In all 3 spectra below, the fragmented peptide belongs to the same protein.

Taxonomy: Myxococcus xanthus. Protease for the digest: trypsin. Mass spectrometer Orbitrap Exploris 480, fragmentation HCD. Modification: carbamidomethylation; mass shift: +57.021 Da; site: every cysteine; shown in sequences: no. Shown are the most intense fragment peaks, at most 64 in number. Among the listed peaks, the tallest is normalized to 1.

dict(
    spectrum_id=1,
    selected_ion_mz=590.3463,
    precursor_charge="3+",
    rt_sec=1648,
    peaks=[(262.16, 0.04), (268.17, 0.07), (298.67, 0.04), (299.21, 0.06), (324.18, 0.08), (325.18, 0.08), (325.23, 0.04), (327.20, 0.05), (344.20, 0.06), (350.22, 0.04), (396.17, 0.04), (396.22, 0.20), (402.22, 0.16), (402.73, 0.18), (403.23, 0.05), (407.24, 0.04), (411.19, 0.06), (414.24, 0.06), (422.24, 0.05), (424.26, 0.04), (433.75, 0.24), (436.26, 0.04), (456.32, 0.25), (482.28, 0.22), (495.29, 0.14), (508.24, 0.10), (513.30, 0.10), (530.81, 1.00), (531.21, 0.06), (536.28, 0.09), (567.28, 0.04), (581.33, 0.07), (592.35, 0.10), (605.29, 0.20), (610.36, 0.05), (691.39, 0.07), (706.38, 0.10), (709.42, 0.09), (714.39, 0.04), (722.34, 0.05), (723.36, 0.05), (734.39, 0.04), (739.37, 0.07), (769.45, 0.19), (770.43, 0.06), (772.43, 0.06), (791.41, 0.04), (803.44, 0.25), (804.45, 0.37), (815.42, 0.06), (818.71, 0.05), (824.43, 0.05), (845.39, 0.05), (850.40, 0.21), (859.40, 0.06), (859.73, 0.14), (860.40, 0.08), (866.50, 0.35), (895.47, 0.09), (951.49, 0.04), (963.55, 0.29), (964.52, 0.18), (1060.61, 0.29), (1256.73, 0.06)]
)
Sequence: AVGVSVPVPPPPTDPIVK [99%]
Peak assignments: y10^2+ = 530.81 | y8 = 866.50 | y10 = 1060.61 | y9 = 963.55 | y4 = 456.32 | y8^2+ = 433.75 | y9^2+ = 482.28 | b5-H2O = 396.22 | int PPPPTD = 605.29 | y7 = 769.45 | b6-H2O = 495.29 | int PPPTD = 508.24 | b6 = 513.30 | b7-H2O = 592.35 | b8 = 709.42 | y12 = 1256.73 | a4 = 299.21 | int PPTD = 411.19 | b5 = 414.24 | b7 = 610.36 | b4 = 327.20

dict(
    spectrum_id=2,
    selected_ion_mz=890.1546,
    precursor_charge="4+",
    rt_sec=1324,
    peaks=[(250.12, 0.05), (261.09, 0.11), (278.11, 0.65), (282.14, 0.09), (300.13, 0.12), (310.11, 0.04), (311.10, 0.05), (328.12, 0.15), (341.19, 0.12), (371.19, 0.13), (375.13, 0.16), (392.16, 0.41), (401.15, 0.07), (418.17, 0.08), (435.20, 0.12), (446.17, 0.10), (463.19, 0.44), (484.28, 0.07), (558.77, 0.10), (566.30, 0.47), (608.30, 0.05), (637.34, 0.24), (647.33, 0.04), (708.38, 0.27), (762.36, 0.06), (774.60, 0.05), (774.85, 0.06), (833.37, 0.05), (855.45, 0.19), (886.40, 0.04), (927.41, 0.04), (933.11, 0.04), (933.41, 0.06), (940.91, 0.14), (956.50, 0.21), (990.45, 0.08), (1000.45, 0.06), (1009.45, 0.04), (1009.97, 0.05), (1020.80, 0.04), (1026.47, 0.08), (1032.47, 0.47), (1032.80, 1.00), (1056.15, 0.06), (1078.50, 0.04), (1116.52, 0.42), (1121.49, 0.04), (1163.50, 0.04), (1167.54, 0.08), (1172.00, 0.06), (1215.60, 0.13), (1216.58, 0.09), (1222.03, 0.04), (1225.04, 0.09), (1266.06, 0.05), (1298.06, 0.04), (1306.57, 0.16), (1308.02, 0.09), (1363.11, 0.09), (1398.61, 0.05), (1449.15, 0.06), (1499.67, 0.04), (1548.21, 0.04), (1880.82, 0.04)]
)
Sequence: YNNAPTTALYDCRPYAGGNNEVCTFAAPQHGK [99%]
Peak assignments: y28^3+ 13C = 1032.80 | b2 = 278.11 | y5 = 566.30 | y28^3+ = 1032.47 | b4 = 463.19 | y10 = 1116.52 | b3 = 392.16 | y7 = 708.38 | y6 = 637.34 | y9 = 956.50 | y8 = 855.45 | b3-NH3 = 375.13 | y23^2+ = 1306.57 | y11 = 1215.60 | int APTT = 371.19 | y3 = 341.19 | a4 = 435.20 | b2-NH3 = 261.09 | b4-NH3 = 446.17 | y10^2+ = 558.77 | y24^2+ = 1363.11 | y22^2+ = 1225.04 | y21^2+ = 1167.54 | int PTTAL = 484.28 | y19-H2O^2+ = 1000.45 | b21^2+ = 1172.00 | y29^3+ = 1056.15 | y26^2+ = 1449.15 | y11^2+ = 608.30 | b8 = 833.37 | a2 = 250.12 | y20-H2O^2+ = 1078.50 | b21-NH3^2+ = 1163.50 | b16-H2O^2+ = 927.41 | y28^2+ = 1548.21 | y19^2+ = 1009.45 | y23-NH3^2+ = 1298.06 | y27^2+ = 1499.67

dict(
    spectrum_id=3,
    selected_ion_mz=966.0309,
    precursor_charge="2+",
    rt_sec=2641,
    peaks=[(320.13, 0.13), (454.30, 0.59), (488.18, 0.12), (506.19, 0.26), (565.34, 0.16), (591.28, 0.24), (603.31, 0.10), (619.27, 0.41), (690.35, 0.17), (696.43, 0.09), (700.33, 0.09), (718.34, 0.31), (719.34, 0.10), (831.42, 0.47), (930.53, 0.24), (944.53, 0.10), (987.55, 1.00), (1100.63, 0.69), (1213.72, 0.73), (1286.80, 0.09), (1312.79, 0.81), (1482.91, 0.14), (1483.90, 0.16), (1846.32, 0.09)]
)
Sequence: DGFEGIVLIGSFLEPLPK [99%]
Peak assignments: y9 = 987.55 | y12 = 1312.79 | y11 = 1213.72 | y10 = 1100.63 | y4 = 454.30 | b8 = 831.42 | b6 = 619.27 | b7 = 718.34 | b5 = 506.19 | a6 = 591.28 | y8 = 930.53 | a7 = 690.35 | y14 13C = 1483.90 | y5-H2O = 565.34 | y14 = 1482.91 | b3 = 320.13 | b5-H2O = 488.18 | b7-H2O = 700.33 | y6 = 696.43

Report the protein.
Matrix-associated zinc metalloprotease FibA (fibA, Q8VQC8).

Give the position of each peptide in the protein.
AVGVSVPVPPPPTDPIVK (515-532), YNNAPTTALYDCRPYAGGNNEVCTFAAPQHGK (576-607), DGFEGIVLIGSFLEPLPK (727-744).

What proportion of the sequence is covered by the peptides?
68 of 744 residues covered (9%).